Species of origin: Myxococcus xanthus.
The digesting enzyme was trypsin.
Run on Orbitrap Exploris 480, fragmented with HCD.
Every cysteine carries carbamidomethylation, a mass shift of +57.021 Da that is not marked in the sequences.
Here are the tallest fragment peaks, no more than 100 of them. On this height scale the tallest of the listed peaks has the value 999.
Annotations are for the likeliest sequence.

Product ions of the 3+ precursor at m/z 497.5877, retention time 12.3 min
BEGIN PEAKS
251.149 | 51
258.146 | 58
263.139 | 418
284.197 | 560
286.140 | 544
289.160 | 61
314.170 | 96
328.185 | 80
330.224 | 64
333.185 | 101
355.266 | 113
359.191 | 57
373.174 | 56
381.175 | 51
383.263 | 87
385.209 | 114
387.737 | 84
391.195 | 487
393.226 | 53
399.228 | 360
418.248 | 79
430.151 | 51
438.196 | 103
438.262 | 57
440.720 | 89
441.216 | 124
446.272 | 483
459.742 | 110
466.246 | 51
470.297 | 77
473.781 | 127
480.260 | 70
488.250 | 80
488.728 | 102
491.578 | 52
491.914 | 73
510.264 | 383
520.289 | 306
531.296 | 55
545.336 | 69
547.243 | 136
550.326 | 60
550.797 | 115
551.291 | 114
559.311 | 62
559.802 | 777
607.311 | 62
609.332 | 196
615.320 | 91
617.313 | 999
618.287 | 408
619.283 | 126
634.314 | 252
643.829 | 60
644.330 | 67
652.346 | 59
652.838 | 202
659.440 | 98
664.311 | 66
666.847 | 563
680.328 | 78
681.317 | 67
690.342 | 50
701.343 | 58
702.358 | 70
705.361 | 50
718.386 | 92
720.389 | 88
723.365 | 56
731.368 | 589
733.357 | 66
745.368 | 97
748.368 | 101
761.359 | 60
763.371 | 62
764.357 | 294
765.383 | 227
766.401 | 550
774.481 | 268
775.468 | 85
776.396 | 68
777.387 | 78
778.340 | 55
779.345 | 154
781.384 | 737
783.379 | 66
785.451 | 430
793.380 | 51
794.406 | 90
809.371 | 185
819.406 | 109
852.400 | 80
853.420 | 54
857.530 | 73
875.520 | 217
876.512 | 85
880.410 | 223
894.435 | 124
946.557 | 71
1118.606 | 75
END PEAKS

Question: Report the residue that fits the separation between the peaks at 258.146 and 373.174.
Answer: The step is 115.028; aspartate (D) has residue mass 115.027 and matches it.

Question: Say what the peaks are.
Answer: 258.146 = b3, 286.140 = internal AVD, 314.170 = internal VDV, 359.191 = internal TGVT, 373.174 = b4, 385.209 = internal AVDV, 418.248 = y3, 459.742 = y8++, 491.578 = p-H2O+++, 491.914 = p-NH3+++, 510.264 = y9++, 550.797 = y10-H2O++, 551.291 = y10-NH3++, 559.802 = y10++, 617.313 = y11++, 666.847 = y12++, 702.358 = y13++, 745.368 = y6-NH3, 1118.606 = y10

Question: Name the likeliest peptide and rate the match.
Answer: SAVDVTGVTQDSRR
Certainty: secure, 99%
Other contenders: none found